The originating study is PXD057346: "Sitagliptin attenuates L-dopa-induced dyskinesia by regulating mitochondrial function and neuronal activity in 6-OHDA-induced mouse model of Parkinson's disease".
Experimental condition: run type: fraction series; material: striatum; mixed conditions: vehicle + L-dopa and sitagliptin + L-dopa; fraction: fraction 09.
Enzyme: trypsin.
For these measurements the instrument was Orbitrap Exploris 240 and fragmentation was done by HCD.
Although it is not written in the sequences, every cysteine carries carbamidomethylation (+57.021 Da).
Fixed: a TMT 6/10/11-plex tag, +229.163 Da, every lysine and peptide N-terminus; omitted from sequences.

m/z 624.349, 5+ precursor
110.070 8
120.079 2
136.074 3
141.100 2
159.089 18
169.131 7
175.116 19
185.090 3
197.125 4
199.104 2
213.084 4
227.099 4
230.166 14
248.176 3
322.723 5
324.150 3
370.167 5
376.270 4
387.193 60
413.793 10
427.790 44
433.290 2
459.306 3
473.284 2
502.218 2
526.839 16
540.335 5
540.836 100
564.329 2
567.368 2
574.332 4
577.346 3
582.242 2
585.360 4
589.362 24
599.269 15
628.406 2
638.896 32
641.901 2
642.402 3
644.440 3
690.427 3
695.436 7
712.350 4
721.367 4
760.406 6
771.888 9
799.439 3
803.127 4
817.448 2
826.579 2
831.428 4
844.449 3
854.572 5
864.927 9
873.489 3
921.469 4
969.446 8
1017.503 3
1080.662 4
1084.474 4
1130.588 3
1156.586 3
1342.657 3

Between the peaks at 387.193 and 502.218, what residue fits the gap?
Measured gap 115.025 versus residue mass 115.027: a match to aspartate (D).

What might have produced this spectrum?
GKPLPEPVLWTKDGAELPDPDR
ID confidence: 99%

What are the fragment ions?
159.089 [immonium W]; 169.131 [internal-PV-CO]; 175.116 [y1]; 185.090 [internal-PD-CO]; 197.125 [internal-PV]; 199.104 [internal-PE-CO]; 213.084 [internal-PD]; 227.099 [internal-PE]; 230.166 [whole tag]; 322.723 [b2++]; 324.150 [internal-PEP]; 370.167 [y3-NH3]; 387.193 [y3]; 427.790 [b4++]; 459.306 [internal-TK]; 473.284 [internal-KD]; 502.218 [y4]; 540.836 [b6++]; 574.332 [internal-TKD]; 582.242 [y5-NH3]; 589.362 [b7++]; 599.269 [y5]; 638.896 [b8++]; 644.440 [b2]; 695.436 [b9++]; 712.350 [y6]; 721.367 [y11++]; 760.406 [internal-WTKD]; 771.888 [y12++]; 826.579 [a4]; 854.572 [b4]; 864.927 [y13++]; 921.469 [y14++]; 969.446 [y9]; 1080.662 [b6]; 1084.474 [y10]